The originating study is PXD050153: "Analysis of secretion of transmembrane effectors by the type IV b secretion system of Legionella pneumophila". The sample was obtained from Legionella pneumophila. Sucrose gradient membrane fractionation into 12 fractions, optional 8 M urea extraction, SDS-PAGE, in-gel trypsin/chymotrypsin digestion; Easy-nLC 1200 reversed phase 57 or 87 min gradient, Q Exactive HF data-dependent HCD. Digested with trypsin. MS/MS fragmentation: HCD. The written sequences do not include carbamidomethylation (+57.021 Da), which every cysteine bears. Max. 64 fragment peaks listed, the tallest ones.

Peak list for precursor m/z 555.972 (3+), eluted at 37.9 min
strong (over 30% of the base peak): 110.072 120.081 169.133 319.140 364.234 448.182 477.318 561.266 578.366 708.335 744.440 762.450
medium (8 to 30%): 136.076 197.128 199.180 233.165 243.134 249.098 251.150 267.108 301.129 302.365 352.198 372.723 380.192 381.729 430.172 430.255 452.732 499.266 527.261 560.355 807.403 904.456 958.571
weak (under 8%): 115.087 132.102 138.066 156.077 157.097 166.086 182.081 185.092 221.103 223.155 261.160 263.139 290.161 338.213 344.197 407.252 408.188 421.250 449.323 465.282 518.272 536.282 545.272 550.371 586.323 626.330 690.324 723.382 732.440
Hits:
1) LIHITPSPVFIEHY: 50%
2) LLHITPSPVFIEHY: 50%
I/L variants: identical fragment masses.
Assignments for the leading candidate:
708.34,y5
319.14,y2
744.44,b7-H2O
578.37,b5
110.07,Imm-H
364.23,b3
120.08,Imm-F
169.13,int PV-CO
762.45,b7
448.18,y3
477.32,b4
561.27,y4
197.13,int PV
267.11,int EH
430.17,y3-H2O
807.40,y6
527.26,int FIEH
560.36,b5-H2O
904.46,y7
251.15,int IH
249.10,int EH-H2O
233.17,int FI-CO
452.73,y7(2+)
430.26,b8(2+)
243.13,int IE
352.20,int HIT
301.13,y2-H2O
380.19,int IEH
136.08,Imm-Y
199.18,a2
958.57,b9
381.73,b7(2+)
372.72,b7-H2O(2+)
344.20,int PVF
185.09,int PS
157.10,int PS-CO
550.37,a5
338.21,b6(2+)
261.16,int FI
465.28,int IHIT
690.32,y5-H2O
586.32,int PVFIE
223.16,int IH-CO
421.25,b8-H2O(2+)
723.38,int PVFIEH
449.32,a4
182.08,y1